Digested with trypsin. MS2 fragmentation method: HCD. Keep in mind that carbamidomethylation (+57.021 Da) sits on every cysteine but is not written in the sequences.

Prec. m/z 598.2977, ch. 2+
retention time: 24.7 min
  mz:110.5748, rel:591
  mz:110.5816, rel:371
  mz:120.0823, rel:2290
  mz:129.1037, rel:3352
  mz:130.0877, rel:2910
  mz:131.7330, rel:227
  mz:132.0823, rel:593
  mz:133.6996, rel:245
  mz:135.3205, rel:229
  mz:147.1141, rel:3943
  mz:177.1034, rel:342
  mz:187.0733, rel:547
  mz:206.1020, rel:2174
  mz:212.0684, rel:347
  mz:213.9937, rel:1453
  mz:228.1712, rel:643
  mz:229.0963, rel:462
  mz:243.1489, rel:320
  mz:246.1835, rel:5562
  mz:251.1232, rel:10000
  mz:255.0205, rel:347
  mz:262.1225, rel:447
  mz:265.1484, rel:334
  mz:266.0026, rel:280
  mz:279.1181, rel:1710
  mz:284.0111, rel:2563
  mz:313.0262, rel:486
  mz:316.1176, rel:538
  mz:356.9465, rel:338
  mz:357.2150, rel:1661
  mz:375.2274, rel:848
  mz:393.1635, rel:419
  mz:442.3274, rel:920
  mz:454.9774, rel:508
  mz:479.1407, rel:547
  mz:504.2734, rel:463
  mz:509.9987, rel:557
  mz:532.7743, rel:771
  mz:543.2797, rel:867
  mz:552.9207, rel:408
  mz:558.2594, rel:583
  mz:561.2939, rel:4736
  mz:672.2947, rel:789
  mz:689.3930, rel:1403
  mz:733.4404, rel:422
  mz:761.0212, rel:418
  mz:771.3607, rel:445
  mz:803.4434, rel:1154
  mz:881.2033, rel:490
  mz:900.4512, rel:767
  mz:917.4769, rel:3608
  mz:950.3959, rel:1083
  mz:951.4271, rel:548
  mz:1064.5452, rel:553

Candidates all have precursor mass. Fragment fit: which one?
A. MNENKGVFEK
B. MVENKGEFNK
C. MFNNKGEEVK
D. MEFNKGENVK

C

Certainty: 0.99
Ions assigned:
mz,ion
147.1141,y1
246.1835,y2
375.2274,y3
504.2734,y4
561.2939,y5
689.3930,y6
803.4434,y7
917.4769,y8
1064.5452,y9
532.7743,y9++
279.1181,b2
393.1635,b3
129.1037,y1-H2O
130.0877,y1-NH3
228.1712,y2-H2O
357.2150,y3-H2O
543.2797,y5-H2O
900.4512,y8-NH3
251.1232,a2
187.0733,internal GE
229.0963,internal NN
243.1489,internal NK
262.1225,internal FN
316.1176,internal GEE
120.0823,F immonium